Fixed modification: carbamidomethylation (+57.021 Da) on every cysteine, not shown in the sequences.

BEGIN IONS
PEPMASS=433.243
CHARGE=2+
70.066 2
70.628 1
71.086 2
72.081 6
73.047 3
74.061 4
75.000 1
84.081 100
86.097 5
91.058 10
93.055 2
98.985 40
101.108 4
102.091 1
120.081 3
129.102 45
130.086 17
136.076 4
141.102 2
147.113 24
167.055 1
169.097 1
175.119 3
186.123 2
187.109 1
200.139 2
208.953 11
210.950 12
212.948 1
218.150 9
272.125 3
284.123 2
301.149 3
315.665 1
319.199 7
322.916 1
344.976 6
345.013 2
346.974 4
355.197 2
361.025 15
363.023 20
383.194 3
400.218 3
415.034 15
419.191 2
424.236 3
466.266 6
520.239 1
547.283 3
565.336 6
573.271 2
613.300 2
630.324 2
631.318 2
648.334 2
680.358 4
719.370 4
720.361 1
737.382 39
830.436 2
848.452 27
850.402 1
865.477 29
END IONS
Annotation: 147.113 is y_1; 218.150 is y_2; 319.199 is y_3; 466.266 is y_4; 565.336 is y_5; 680.358 is y_6; 737.382 is y_7; 186.123 is b_2; 301.149 is b_3; 400.218 is b_4; 547.283 is b_5; 648.334 is b_6; 719.370 is b_7; 129.102 is y_1-H2O; 130.086 is y_1-NH3; 200.139 is y_2-H2O; 720.361 is y_7-NH3; 169.097 is b_2-NH3; 284.123 is b_3-NH3; 383.194 is b_4-NH3; 630.324 is b_6-H2O; 315.665 is b_6-H2O 2+; 101.108 is a_1; 424.236 is precursor-H2O 2+; 865.477 is precursor; 272.125 is int. GDV; 419.191 is int. GDVF; 72.081 is imm V; 74.061 is imm T; 84.081 is imm K-NH3; 120.081 is imm F
Candidate peptides:
  KGDVFTAK, 0.99
PTMs: none; Formula: C39H64N10O12; Backbone bonds with an ion: 7 of 7; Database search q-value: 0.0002; Neutral mass: 864.471 Da

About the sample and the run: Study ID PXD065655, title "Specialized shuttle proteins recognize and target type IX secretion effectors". Taxon: Flavobacterium johnsoniae. Sample details: strain: CJ1827 (streptomycin-resistant derivative of ATCC 17061); material: cell lysate; medium: Casitone Yeast Extract (CYE); extract: anti-GFP co-immunoprecipitation after DSSO cross-linking. Proteins were subjected to digestion with trypsin. The data come from Q Exactive Plus. Note that fragments of known charge are reported as if singly charged.